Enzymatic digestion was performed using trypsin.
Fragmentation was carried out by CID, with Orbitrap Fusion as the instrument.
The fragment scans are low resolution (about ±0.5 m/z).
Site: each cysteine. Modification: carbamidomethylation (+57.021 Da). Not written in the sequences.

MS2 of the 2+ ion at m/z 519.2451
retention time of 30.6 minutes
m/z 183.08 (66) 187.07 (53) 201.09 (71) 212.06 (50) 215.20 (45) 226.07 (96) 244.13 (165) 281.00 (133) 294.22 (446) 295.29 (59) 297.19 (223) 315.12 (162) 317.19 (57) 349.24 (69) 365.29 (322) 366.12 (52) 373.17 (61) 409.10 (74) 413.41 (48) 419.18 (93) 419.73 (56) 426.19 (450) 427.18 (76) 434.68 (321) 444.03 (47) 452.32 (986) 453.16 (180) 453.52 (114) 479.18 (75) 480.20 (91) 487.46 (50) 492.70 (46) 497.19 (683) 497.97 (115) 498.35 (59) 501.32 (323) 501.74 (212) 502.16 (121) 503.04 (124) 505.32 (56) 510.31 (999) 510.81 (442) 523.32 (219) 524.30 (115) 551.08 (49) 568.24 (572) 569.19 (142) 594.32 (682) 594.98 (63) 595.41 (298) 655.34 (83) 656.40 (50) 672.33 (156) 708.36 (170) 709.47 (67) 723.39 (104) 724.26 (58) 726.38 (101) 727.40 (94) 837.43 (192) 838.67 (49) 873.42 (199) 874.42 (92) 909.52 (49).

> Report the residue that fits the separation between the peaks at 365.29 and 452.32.
Here the gap is 87.03, a match for serine (S) with its residue mass of 87.03.

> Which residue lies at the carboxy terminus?
K, lysine.

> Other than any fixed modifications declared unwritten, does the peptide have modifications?
None.

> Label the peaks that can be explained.
- 183.08: b2-H2O
- 201.09: b2
- 294.22: y2
- 297.19: b3-H2O
- 315.12: b3
- 365.29: y3
- 366.12: y3 isotope
- 419.18: y8++
- 426.19: b4-H2O
- 452.32: y4
- 453.16: y4 isotope
- 497.19: b5-H2O
- 505.32: y5-H2O
- 510.31: p-H2O++
- 523.32: y5
- 568.24: b6-H2O
- 569.19: b6-H2O isotope
- 594.32: y6
- 655.34: b7-H2O
- 723.39: y7
- 724.26: y7 isotope
- 726.38: b8-H2O
- 837.43: y8
- 873.42: b9-H2O

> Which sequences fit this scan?
EANEAASAFK
Confidence: 99%

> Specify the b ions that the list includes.
b2 and b3.

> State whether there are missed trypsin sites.
None present.

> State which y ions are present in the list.
y2, y3, y4, y5, y6, y7 and y8.

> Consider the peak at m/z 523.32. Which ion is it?
That's y5 at m/z 523.32, in other words the last 5 residues (ASAFK), charge 1+.